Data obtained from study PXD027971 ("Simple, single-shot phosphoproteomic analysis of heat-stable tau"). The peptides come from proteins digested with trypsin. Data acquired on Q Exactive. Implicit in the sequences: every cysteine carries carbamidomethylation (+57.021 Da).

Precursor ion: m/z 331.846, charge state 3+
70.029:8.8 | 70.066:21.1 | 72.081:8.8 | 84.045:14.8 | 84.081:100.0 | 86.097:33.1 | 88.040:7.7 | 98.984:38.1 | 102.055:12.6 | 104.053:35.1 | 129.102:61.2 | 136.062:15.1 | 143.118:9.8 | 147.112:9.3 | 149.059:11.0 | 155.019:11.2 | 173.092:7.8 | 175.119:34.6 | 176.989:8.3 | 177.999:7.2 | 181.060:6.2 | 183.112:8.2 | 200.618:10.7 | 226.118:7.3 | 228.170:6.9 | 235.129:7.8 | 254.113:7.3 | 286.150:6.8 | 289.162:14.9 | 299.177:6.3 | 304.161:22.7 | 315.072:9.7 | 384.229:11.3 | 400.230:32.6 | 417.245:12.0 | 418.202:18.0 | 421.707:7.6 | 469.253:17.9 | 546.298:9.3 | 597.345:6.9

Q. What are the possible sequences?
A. KAVKS[+79.9663]PQR (firm)

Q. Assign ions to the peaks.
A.
- imm P, 70.066
- imm V, 72.081
- imm Q-NH3, 84.045
- imm K-NH3, 84.081
- y1, 175.119
- b2-NH3, 183.112
- y3++, 200.618
- y4-H3PO4++, 235.129
- y2-NH3, 286.150
- y5-H3PO4++, 299.177
- y7-H3PO4++, 384.229
- y3, 400.230
- y4-H3PO4, 469.253
- y5-H3PO4, 597.345